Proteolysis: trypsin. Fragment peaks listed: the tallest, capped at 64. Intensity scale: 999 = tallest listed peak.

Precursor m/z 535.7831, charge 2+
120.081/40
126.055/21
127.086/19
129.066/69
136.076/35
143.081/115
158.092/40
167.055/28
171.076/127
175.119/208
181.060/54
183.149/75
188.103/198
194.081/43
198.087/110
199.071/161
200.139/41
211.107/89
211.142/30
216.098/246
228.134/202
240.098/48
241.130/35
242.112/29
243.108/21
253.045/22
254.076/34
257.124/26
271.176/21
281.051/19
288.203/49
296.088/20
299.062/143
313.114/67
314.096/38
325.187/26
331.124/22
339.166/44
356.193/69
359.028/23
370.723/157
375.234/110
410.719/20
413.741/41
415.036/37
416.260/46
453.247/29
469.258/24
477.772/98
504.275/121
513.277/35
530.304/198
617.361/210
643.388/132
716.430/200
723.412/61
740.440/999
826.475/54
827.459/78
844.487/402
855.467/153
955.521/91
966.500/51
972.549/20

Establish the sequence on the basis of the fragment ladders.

The 2+ precursor ion, m/z 535.7831, has neutral mass 1069.552 Da.

y-ion series, C-terminus onward, starting at 19.018 (water plus a proton):
y1 175.119: +156.101 = R
y2 288.203: +113.084 = L/I
y3 416.260: +128.057 = Q
y4 530.304: +114.044 = N
y5 643.388: +113.084 = L/I
y6 740.440: +97.052 = P
y7 855.467: +115.027 = D
Gap between the last y ion and the whole peptide (MH+): 215.09 = perhaps N + T, or Q + S (order unknown)

b series, reading in from the N-terminus, initial value a proton (1.007):
b2 216.098: +215.091 = perhaps N + T, or Q + S (order unknown)
b3 331.124: +115.026 = D

These singly charged ions give only part of the sequence: (215.091 Da)DPLNQLR. L is written for L/I.

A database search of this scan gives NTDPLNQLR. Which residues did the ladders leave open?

215.091: NT, 215.091 by calculation
The peptide's calculated mass is 1069.552 Da.

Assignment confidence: confident, 99%
Annotated peaks: 175.119: y1; 288.203: y2; 416.260: y3; 530.304: y4; 643.388: y5; 740.440: y6; 370.723: y6 2+; 855.467: y7; 216.098: b2; 331.124: b3; 158.092: y1-NH3; 271.176: y2-NH3; 513.277: y4-NH3; 723.412: y6-NH3; 198.087: b2-H2O; 199.071: b2-NH3; 313.114: b3-H2O; 314.096: b3-NH3; 188.103: a2; 183.149: int. PL-CO; 211.142: int. PL; 243.108: int. NQ; 325.187: int. PLN; 453.247: int. PLNQ
Likely also present: VQQVLESIR (2+), giving 228.134: b2; 356.193: b3; 375.234: y3; 504.275: y4; 617.361: y5; 716.430: y6; 844.487: y7; 972.549: y8